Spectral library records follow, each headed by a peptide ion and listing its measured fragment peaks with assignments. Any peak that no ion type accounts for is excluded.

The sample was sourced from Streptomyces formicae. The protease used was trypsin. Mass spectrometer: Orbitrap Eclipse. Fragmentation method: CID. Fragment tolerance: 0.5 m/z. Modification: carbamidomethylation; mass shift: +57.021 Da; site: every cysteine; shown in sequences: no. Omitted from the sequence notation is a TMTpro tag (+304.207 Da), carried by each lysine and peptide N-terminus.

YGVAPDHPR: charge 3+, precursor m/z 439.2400
272.15 <19> <y_2>
302.12 <10> <y_5-H2O^2+>
311.26 <100> <y_5^2+>
346.62 <39> <y_6^2+>
348.19 <11> <b_4^2+>
409.07 <12> <y_3>
522.75 <4> <b_7^2+>
524.25 <7> <y_4>
525.34 <23> <b_2>
606.33 <11> <b_3-H2O>
621.28 <67> <y_5>
622.20 <19> <y_5 isotope>
624.36 <65> <b_3>
625.40 <23> <b_3 isotope>
692.36 <5> <y_6>
695.40 <42> <b_4>
696.35 <9> <b_4 isotope>
Confidence in the match: 0.99

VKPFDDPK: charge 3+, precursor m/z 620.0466
404.36 <13> <b_1>
418.84 <24> <b_2^2+>
451.29 <18> <y_1>
452.31 <4> <y_1 isotope>
540.79 <4> <b_4^2+>
548.39 <92> <y_2>
549.31 <17> <y_2 isotope>
598.50 <96> <b_5^2+>
645.36 <7> <y_3-H2O>
655.87 <100> <b_6^2+>
663.38 <15> <y_3>
704.43 <6> <b_7^2+>
727.92 <11> <y_7^2+>
1022.52 <10> <y_6>
1310.67 <5> <b_6>
Confidence in the match: 0.99

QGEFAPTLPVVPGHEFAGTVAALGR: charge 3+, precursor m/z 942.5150
419.22 <5> <b_5^2+>
614.78 <5> <y_12^2+>
619.37 <11> <b_3>
682.81 <5> <y_14-H2O^2+>
691.83 <49> <y_14^2+>
741.39 <9> <y_15^2+>
744.48 <11> <y_8>
745.49 <6> <y_8 isotope>
766.43 <15> <b_4>
767.45 <6> <b_4 isotope>
815.52 <8> <y_9>
816.51 <5> <y_9 isotope>
837.49 <64> <b_5>
838.48 <30> <b_5 isotope>
839.95 <30> <y_17^2+>
962.53 <21> <y_10>
963.57 <14> <y_10 isotope>
1017.57 <12> <b_7-H2O>
1035.58 <13> <b_7>
1036.51 <7> <b_7 isotope>
1091.61 <17> <y_11>
1092.55 <11> <y_11 isotope>
1130.57 <9> <b_8-H2O>
1148.67 <58> <b_8>
1149.65 <40> <b_8 isotope>
1285.68 <8> <y_13>
1286.70 <7> <y_13 isotope>
1344.72 <10> <b_10>
1382.72 <97> <y_14>
1383.71 <100> <y_14 isotope>
1443.82 <38> <b_11>
1444.82 <40> <b_11 isotope>
1481.79 <5> <y_15>
1677.92 <10> <y_17>
Confidence in the match: 0.99

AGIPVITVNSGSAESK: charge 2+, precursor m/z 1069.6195
376.25 <13> <b_1>
433.24 <34> <b_2>
451.29 <7> <y_1>
518.24 <14> <a_3>
538.31 <13> <y_2>
546.32 <100> <b_3>
547.38 <30> <b_3 isotope>
738.31 <5> <y_4>
739.38 <5> <y_12-H2O^2+>
742.47 <22> <b_5>
743.35 <7> <b_5 isotope>
855.69 <19> <b_6>
882.42 <15> <y_6>
956.52 <8> <b_7>
969.50 <16> <y_7>
970.56 <7> <y_7 isotope>
1037.61 <12> <b_8-H2O>
1038.64 <12> <b_8-NH3>
1083.58 <24> <y_8>
1182.64 <19> <y_9>
1183.57 <13> <y_9 isotope>
1283.77 <36> <y_10>
1396.78 <19> <y_11>
1400.75 <5> <b_12>
1401.80 <6> <b_12 isotope>
1454.93 <5> <b_13-NH3>
1574.80 <6> <y_13-H2O>
1575.83 <12> <y_13-NH3>
1576.82 <10> <y_13-NH3 isotope>
1592.85 <62> <y_13>
1688.85 <10> <y_14-NH3>
Confidence in the match: 0.99

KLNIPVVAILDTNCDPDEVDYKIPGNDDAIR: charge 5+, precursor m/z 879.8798
429.16 <28> <y_8^2+>
539.40 <12> <b_4^2+>
637.89 <12> <b_6^2+>
686.96 <17> <b_7^2+>
722.44 <30> <b_8^2+>
760.42 <7> <y_7>
778.99 <21> <b_9^2+>
836.04 <17> <b_10^2+>
857.40 <94> <y_8>
1000.61 <6> <b_13^2+>
1061.42 <14> <y_16^2+>
1080.66 <9> <b_14^2+>
1118.60 <8> <y_17^2+>
1138.14 <25> <b_15^2+>
1143.02 <17> <b_22^3+>
1174.67 <8> <b_5>
1180.53 <100> <b_23^3+>
1199.05 <11> <y_18^2+>
Confidence in the match: 0.99